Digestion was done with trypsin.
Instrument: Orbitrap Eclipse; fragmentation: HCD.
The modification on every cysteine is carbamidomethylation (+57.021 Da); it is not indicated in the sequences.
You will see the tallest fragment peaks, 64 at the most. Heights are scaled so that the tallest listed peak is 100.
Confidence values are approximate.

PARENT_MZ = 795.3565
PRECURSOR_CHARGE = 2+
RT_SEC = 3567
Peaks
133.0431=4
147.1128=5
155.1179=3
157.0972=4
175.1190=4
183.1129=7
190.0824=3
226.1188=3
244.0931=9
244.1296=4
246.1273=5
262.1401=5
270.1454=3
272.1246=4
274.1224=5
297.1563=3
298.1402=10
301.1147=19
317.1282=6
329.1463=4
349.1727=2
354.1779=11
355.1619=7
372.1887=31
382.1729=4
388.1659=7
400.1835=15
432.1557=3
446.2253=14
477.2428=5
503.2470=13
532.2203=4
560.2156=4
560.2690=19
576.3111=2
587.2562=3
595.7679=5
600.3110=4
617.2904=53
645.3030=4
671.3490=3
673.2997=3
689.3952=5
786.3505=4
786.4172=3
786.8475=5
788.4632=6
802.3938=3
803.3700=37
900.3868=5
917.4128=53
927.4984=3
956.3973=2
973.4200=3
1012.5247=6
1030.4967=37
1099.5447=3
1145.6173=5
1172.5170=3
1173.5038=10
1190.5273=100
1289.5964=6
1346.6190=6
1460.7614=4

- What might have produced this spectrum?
  GADGVCLNWGGGPSDK 99%

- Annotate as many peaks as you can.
  147.1128 (y1); 262.1401 (y2); 349.1727 (y3); 446.2253 (y4); 503.2470 (y5); 560.2690 (y6); 617.2904 (y7); 803.3700 (y8); 917.4128 (y9); 1030.4967 (y10); 1190.5273 (y11); 595.7679 (y11++); 1289.5964 (y12); 645.3030 (y12++); 1346.6190 (y13); 244.0931 (b3); 301.1147 (b4); 400.1835 (b5); 560.2156 (b6); 673.2997 (b7); 973.4200 (b9); 244.1296 (y2-H2O); 900.3868 (y9-NH3); 1172.5170 (y11-H2O); 1173.5038 (y11-NH3); 587.2562 (y11-NH3++); 382.1729 (b5-H2O); 956.3973 (b9-NH3); 372.1887 (a5); 532.2203 (a6); 786.3505 (p-H2O++); 786.8475 (p-NH3++); 157.0972 (int GV); 246.1273 (int CL-CO); 272.1246 (int DGV); 274.1224 (int CL); 317.1282 (int GVC); 388.1659 (int CLN); 432.1557 (int DGVC); 133.0431 (imm. C(cam))

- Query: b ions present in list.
  b3, b4, b5, b6, b7 and b9.

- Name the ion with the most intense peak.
  m/z 1190.5273 = y11; the last 11 residues (CLNWGGGPSDK), charge 1+.

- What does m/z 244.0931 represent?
  Peak m/z 244.0931 -> b3: the first 3 residues (GAD), charge 1+.

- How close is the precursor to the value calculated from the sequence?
  The m/z should be 795.3543 in theory, so the error is +2.8 ppm.